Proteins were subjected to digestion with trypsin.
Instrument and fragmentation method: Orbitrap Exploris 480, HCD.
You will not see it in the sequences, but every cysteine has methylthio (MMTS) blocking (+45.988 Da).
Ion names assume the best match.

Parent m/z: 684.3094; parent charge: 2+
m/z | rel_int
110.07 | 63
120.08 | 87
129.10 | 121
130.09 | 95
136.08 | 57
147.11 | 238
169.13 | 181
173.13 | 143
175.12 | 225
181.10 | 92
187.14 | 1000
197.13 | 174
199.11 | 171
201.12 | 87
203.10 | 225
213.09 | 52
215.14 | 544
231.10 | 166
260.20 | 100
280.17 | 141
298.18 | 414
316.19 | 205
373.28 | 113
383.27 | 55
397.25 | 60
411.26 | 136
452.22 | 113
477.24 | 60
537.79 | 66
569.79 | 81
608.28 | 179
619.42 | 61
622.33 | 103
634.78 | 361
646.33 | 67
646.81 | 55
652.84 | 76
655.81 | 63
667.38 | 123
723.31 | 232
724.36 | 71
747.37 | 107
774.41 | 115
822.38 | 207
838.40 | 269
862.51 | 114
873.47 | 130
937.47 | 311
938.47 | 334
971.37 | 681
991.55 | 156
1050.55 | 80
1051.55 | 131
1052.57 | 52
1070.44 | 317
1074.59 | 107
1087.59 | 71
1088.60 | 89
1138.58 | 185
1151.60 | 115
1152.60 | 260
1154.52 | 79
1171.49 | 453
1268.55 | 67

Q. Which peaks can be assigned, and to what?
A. 169.13 (a2); 175.12 (y1); 197.13 (b2); 280.17 (b3-H2O); 298.18 (b3); 397.25 (b4); 477.24 (y4); 608.28 (y5); 634.78 (y11^2); 723.31 (y6); 822.38 (y7); 971.37 (y8); 1070.44 (y9); 1171.49 (y10); 1268.55 (y11)

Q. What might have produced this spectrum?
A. VPTVCVDMSTNR (99%)
Likely co-fragmented peptide: TLTIVDTGIGM[Oxidation]TK/2 at m/z 683.37, with 147.11 (y1); 215.14 (b2); 316.19 (b3); 452.22 (y4); 622.33 (y6); 838.40 (y8); 937.47 (y9); 1050.55 (y10); 1151.60 (y11)